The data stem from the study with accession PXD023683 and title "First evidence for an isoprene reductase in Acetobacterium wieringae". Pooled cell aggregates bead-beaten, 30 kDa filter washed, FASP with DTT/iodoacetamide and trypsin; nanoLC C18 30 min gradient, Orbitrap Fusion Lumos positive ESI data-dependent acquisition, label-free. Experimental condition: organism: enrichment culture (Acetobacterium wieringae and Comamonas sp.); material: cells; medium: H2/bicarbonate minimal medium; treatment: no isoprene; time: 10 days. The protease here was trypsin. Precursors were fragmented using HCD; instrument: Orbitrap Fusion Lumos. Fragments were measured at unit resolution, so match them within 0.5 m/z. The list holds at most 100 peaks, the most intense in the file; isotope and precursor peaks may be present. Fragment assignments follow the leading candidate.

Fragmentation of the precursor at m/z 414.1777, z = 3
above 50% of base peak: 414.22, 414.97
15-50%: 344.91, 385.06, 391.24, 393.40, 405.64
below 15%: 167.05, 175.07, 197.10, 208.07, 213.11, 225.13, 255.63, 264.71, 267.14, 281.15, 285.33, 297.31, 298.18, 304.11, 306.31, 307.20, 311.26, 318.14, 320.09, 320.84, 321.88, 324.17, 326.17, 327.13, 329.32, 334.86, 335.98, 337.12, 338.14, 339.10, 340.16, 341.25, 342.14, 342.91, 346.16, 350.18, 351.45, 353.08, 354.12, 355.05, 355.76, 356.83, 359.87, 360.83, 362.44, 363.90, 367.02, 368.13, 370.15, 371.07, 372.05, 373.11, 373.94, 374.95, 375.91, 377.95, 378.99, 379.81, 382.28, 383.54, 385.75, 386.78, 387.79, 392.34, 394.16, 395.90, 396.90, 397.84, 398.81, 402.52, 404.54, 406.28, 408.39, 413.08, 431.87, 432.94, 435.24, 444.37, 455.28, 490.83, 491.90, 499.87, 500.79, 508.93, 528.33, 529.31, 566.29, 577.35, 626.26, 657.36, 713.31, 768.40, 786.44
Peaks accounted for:
y3 391.24
a3 326.17
b2 225.13
y4 528.33
y8^2 508.93
y7^2 444.37
prec-18^3 408.39
y4^2 264.71
b3 354.12
y5 657.36
y6 786.44
y1 175.07
y2 304.11
y4 13C 529.31
b6 713.31
b4 455.28
Proposed sequence: SHETEEHSER
Certainty: 99%
PTMs: none
Formula: C48H73N17O22
Calculated mass: 1239.5116 Da
Mass error: -0.3 ppm
Matched intensity: 13%
Bond coverage: 8 of 9
Observed mass: 1239.511 Da
Order not shown by the fragments: S1-H2